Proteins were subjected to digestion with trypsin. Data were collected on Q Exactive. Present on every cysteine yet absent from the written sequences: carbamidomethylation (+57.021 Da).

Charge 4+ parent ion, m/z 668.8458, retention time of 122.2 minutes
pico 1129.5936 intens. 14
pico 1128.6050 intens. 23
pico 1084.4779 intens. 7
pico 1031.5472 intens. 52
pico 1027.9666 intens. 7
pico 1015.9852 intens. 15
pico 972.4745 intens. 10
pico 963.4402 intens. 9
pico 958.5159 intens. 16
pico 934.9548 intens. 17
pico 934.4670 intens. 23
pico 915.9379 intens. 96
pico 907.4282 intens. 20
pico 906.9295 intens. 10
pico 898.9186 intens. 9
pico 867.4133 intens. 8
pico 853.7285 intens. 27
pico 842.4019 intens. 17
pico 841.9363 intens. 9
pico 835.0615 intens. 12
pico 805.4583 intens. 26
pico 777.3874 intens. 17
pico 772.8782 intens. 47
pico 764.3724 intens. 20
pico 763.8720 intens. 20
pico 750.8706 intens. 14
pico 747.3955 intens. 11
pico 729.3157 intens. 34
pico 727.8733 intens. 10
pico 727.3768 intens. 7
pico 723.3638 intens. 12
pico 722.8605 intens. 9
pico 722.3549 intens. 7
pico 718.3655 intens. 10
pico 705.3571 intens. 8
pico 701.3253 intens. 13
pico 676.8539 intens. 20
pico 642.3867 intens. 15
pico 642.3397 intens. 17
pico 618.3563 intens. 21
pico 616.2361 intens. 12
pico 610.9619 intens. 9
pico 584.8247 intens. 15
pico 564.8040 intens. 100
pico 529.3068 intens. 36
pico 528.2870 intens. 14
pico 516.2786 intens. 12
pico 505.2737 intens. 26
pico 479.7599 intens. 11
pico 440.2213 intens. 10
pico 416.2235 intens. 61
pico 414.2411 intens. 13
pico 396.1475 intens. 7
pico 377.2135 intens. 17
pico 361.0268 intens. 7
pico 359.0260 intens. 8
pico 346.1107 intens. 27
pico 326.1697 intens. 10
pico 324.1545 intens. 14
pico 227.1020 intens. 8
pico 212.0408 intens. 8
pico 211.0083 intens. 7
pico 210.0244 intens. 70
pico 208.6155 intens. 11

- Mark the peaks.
  208.6155: y4++, 227.1020: int. PE, 324.1545: int. PPE, 326.1697: int. DPI, 416.2235: y4, 479.7599: b8++, 516.2786: y9++, 528.2870: b9++, 529.3068: y5, 564.8040: y10++, 584.8247: b10++, 642.3397: b11++, 642.3867: y6, 722.3549: b12++, 722.8605: b12++ isotope, 723.3638: b12++ 2nd isotope, 763.8720: b13-H2O++, 764.3724: b13-NH3++, 772.8782: b13++, 805.4583: y7, 906.9295: y16-NH3++, 907.4282: y16-NH3++ isotope, 958.5159: b8, 1015.9852: b17++, 1031.5472: y9, 1128.6050: y10

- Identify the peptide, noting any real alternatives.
  1) RKKGLEMDPIDCTPPEYILPGSR | 0.99
Looks chimeric with: LGYEEHIPGQTRDWNEELQTTR, 4+, precursor 668.82. Ions: 377.2135: y3, 505.2737: y4, 618.3563: y5, 729.3157: b6, 747.3955: y6, 842.4019: b7